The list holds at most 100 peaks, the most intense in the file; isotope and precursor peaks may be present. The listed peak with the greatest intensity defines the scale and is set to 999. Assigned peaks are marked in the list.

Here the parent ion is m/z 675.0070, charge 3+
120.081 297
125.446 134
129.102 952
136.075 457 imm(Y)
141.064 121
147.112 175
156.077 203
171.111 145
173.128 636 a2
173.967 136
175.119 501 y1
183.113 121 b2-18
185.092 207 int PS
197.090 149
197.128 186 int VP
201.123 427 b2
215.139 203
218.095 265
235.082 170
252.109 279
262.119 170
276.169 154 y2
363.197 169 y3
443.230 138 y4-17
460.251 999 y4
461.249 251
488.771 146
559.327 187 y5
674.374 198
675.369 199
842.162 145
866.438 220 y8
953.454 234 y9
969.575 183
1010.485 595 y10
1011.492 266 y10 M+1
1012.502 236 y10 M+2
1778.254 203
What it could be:
  LSLEEAQNKGSSGYVPSTR, probability 99%
Modifications: none; Formula: C85H139N25O32; Calculated mass: 2022.0018 Da; Explained intensity: 55%; Cleavages seen: 9 of 18; Measured neutral mass: 2021.999 Da; Termini: one end was not made by the enzyme

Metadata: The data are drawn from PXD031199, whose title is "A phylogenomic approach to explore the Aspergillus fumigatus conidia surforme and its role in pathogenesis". Sample conditions: material: conidial surface peptides (trypsin shaving); medium: potato dextrose agar. Digestion of the proteins employed trypsin. Instrument | Q Exactive HF.